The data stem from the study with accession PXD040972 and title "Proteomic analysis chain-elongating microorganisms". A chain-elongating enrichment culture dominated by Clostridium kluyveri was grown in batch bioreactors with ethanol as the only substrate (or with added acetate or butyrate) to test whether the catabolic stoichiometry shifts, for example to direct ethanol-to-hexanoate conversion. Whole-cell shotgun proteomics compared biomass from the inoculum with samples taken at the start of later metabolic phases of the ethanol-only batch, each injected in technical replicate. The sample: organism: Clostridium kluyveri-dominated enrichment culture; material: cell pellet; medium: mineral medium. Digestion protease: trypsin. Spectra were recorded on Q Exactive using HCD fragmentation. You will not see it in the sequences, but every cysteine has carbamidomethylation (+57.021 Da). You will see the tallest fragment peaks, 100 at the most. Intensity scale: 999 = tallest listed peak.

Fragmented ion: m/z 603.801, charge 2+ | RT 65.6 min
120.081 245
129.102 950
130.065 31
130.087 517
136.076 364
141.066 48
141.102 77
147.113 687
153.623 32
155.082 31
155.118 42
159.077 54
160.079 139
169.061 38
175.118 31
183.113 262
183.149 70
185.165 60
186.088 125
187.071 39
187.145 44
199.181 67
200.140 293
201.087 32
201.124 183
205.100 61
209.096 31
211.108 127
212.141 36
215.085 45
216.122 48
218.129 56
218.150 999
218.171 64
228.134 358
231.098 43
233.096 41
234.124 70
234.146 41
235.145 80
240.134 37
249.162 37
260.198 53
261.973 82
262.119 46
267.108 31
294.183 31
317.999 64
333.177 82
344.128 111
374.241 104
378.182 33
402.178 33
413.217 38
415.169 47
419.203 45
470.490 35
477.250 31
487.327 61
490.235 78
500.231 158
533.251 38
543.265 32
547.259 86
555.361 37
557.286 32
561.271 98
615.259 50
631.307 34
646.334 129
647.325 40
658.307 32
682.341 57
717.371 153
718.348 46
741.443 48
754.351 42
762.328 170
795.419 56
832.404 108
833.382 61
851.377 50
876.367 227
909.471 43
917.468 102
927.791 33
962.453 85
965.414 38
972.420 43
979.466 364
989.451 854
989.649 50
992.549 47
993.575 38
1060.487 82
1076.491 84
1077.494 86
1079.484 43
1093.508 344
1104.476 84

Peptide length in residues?
10 amino acid residues.

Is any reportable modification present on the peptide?
None.

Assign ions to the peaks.
y1 +K (147.113); y2 +A (218.150); y3 +D (333.177); y5 +PM (561.271); y6 +R (717.371); y7 +D (832.404); y8 +F (979.466); y9 +N (1093.508); y9++ (547.259); b2 +IN (228.134); b4 +FD (490.235); b5 +R (646.334); b8 +PMD (989.451); b9 +A (1060.487); y1-H2O (129.102); y1-NH3 (130.087); y2-NH3 (201.124); y5-H2O (543.265); y9-NH3 (1076.491); b2-NH3 (211.108); b8-NH3 (972.420); a2 (200.140); int DA-CO (159.077); int DA (187.071); int NF-CO (234.124); int NF (262.119); int PMD (344.128); int FDR (419.203); int DRPM (500.231); int NFDR (533.251); Imm-F (120.081); y9-NH3 isotope (1077.494)

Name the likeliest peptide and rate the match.
INFDRPMDAK
Match probability: 99%

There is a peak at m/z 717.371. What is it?
m/z 717.371, ion y6, the last 6 residues (RPMDAK), charge 1+.